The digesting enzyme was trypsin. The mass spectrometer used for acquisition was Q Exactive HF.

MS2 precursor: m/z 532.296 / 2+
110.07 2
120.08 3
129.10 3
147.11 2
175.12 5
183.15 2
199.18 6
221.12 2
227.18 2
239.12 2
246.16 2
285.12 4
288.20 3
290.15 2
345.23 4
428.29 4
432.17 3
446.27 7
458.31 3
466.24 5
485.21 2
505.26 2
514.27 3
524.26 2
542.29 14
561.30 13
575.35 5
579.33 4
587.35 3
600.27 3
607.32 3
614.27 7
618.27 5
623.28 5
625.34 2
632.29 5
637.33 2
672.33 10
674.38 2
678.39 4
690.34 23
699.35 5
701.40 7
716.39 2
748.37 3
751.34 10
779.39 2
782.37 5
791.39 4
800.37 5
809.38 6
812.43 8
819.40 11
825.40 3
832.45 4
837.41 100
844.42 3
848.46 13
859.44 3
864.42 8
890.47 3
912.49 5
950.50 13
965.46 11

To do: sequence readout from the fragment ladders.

From precursor m/z 532.296 and charge 2+, the neutral mass comes to 1062.577 Da.

Series: y; read from: C-terminus; start: water plus a proton (19.018):
y1 175.12: +156.10 = R
y2 246.16: +71.04 = A
y4 446.27: +200.11 = a gap, perhaps L/I + S, or T + V
y5 561.30: +115.03 = D
y6 690.34: +129.04 = E
y7 837.41: +147.07 = F
y8 950.50: +113.09 = L/I
Final y -> MH+: 113.08 = L/I

That gives LLFED[200.11 Da]AR; these steps do not settle the rest. I and L are not distinguished.

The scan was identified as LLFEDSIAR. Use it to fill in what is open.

200.11: SI, 200.116 by calculation
Whole peptide: calculated 1062.571 Da, measured 1062.577.

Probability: 0.99
Labelled peaks: 837.41 is y7; 690.34 is y6; 561.30 is y5; 950.50 is y8; 819.40 is y7-H2O; 672.33 is y6-H2O; 446.27 is y4; 199.18 is a2; 175.12 is y1; 120.08 is imm. F; 246.16 is y2; 227.18 is b2